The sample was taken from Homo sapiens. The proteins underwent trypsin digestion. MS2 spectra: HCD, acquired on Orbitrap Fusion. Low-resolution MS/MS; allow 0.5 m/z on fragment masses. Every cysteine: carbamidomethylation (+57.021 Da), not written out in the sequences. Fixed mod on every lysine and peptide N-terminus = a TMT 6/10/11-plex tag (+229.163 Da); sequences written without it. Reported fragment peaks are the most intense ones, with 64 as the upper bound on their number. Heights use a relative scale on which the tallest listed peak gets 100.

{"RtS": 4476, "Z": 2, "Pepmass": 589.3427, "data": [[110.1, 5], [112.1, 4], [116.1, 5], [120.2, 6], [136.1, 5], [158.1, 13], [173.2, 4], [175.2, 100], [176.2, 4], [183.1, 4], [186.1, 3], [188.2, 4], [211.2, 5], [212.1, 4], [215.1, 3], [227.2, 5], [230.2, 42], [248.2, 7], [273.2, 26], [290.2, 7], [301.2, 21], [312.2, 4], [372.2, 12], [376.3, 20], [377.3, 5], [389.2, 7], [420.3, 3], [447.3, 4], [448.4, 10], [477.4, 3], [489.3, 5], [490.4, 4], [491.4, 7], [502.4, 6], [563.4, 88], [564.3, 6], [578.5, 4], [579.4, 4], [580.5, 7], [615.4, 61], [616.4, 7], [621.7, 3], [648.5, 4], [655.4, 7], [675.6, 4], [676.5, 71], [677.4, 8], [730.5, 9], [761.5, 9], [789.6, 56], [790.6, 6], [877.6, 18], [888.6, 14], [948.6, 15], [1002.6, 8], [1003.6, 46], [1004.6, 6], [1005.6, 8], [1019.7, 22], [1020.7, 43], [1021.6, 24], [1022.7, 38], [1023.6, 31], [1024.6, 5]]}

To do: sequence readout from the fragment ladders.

For the precursor at m/z 589.3427 in charge state 2+, the neutral mass is 1176.671 Da.

y-ion series, C-terminus onward, starting at 19.018 (water plus a proton):
y1 175.2: +156.2 = R
y2 290.2: +115.0 = D
y3 389.2: +99.0 = V
y4 502.4: +113.2 = L/I
y5 615.4: +113.0 = L/I
y6 730.5: +115.1 = D
y7 877.6: +147.1 = F
The gap from the last y ion to the whole peptide (MH+) is 300.1, which corresponds to A with the terminal +229.16

b series, reading in from the N-terminus, initial value a proton (1.007):
b1 301.2: +300.2 = A with the terminal +229.16
b2 448.4: +147.2 = F
b3 563.4: +115.0 = D
b4 676.5: +113.1 = L/I
b5 789.6: +113.1 = L/I
b6 888.6: +99.0 = V
b7 1003.6: +115.0 = D
Delta (MH+ - H2O - last b): 156.1 = R

The matching sequence is AFDLIVDR, which has a calculated mass of 1176.671 Da. Note that the steps do not separate L from I.

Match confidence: 99%
Matched peaks:
F immonium: 120.2
y1-NH3: 158.1
y1: 175.2
y2-NH3 or a1: 273.2
y2: 290.2
b1: 301.2
y3-NH3: 372.2
y3: 389.2
a2: 420.3
b2: 448.4
y4: 502.4
b3: 563.4
b3 M+1: 564.3
parent-H2O++: 580.5
y5: 615.4
y5 M+1: 616.4
a4: 648.5
b4: 676.5
b4 M+1: 677.4
y6: 730.5
a5: 761.5
b5: 789.6
b5 M+1: 790.6
y7: 877.6
b6: 888.6
b7: 1003.6
b7 M+1: 1004.6